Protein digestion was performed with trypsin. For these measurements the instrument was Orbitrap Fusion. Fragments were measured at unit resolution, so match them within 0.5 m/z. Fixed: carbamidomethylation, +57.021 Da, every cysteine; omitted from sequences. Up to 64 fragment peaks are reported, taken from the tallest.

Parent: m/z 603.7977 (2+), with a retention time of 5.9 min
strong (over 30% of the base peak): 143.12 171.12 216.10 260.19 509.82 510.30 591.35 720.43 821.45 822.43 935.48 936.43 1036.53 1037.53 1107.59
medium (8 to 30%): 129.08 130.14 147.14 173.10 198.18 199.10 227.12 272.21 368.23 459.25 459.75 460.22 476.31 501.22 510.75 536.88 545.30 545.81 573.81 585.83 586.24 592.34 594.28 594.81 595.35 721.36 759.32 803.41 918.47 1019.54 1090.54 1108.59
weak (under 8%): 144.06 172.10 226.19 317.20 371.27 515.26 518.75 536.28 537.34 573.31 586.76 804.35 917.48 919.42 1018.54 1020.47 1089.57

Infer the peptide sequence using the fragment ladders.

Precursor (2+) at m/z 603.7977: neutral mass 1205.581 Da.

y series (read from the C-terminus; start 19.018, water plus a proton):
y1 147.14: +128.12 = K/Q
y2 260.19: +113.05 = L/I
y4 476.31: +216.12 = a gap that may be D + T, or E + S (this step gives no order)
y5 591.35: +115.04 = D
y6 720.43: +129.08 = E
y7 821.45: +101.02 = T
y8 935.48: +114.03 = N
y9 1036.53: +101.05 = T
y10 1107.59: +71.06 = A
The last y ion falls 99.00 short of MH+, which corresponds to V

b-ion ladder, read starting at the N-terminus, from a single proton (1.007):
b2 171.12: +170.11 = a gap that may be A + V, or G + L/I (this step gives no order)
b3 272.21: +101.09 = T

What the steps support is VATNTED[gap 216.12]L(K/Q); they leave the rest open. Any L could be I.

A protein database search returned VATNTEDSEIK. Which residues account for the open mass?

216.12 = SE (calculated 216.075)
Calculated mass 1205.578 Da; observed 1205.581 Da.

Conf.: almost certain
Explained peaks:
| m/z | ion |
|---|---|
| 147.14 | y1 |
| 260.19 | y2 |
| 476.31 | y4 |
| 591.35 | y5 |
| 720.43 | y6 |
| 821.45 | y7 |
| 935.48 | y8 |
| 1036.53 | y9 |
| 518.75 | y9^2+ |
| 1107.59 | y10 |
| 171.12 | b2 |
| 272.21 | b3 |
| 129.08 | y1-H2O |
| 371.27 | y3-H2O |
| 573.31 | y5-H2O |
| 803.41 | y7-H2O |
| 917.48 | y8-H2O |
| 918.47 | y8-NH3 |
| 1018.54 | y9-H2O |
| 1019.54 | y9-NH3 |
| 1089.57 | y10-H2O |
| 1090.54 | y10-NH3 |
| 545.30 | y10-H2O^2+ |
| 368.23 | b4-H2O |
| 143.12 | a2 |
| 459.25 | y4-NH3 or y8-H2O^2+ |
| 594.81 | precursor-H2O^2+ |
| 592.34 | y5 iso1 |
| 721.36 | y6 iso1 |
| 822.43 | y7 iso1 |
| 936.43 | y8 iso1 |
| 1020.47 | y9-NH3 iso1 |
| 1037.53 | y9 iso1 |
| 1108.59 | y10 iso1 |